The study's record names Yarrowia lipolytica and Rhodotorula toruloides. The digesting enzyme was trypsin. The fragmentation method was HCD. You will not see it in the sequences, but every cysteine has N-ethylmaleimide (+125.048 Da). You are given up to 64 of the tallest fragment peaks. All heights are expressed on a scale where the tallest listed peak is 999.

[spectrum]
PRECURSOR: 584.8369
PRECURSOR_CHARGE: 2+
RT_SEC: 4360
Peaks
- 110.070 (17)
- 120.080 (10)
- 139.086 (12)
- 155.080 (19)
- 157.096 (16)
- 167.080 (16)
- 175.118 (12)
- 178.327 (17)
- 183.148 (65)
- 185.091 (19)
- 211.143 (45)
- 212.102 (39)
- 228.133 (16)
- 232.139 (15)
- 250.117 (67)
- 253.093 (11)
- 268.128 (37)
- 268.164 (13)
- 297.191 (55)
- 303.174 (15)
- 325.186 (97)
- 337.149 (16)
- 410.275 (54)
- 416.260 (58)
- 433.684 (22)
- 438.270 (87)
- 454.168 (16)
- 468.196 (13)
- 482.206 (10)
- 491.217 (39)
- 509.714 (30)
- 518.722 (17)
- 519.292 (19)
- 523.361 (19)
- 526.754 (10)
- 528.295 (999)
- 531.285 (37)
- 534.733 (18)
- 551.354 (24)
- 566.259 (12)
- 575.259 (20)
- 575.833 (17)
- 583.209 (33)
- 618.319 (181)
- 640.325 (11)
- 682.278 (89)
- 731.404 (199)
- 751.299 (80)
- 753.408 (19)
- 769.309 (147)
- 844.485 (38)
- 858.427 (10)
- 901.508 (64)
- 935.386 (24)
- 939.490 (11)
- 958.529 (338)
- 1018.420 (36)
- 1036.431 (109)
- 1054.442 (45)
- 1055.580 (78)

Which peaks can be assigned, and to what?
y11^2 (528.295) | y10 (958.529) | y7 (731.404) | y6 (618.319) | b4 (325.186) | b5 (438.270) | y11 (1055.580) | a2 (183.148) | y9 (901.508) | y4 (416.260) | a4 (297.191) | a5 (410.275) | b2 (211.143) | int PGG (212.102) | y8 (844.485) | y5 (531.285) | b6 (551.354) | int PG (155.080) | y11-H2O^2 (519.292) | a6 (523.361) | b8 (753.408) | p-H2O^2 (575.833) | int GGL (228.133) | y2 (232.139) | y3 (303.174) | b3 (268.164) | y1 (175.118)

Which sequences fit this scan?
LPGGLLSDLAGR
Probability: 99%

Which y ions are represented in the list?
y1, y2, y3, y4, y5, y6, y7, y8, y9, y10 and y11.

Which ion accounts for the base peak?
The ion observed at m/z 528.295 is y11^2. It represents the last 11 residues (PGGLLSDLAGR), charge 2+.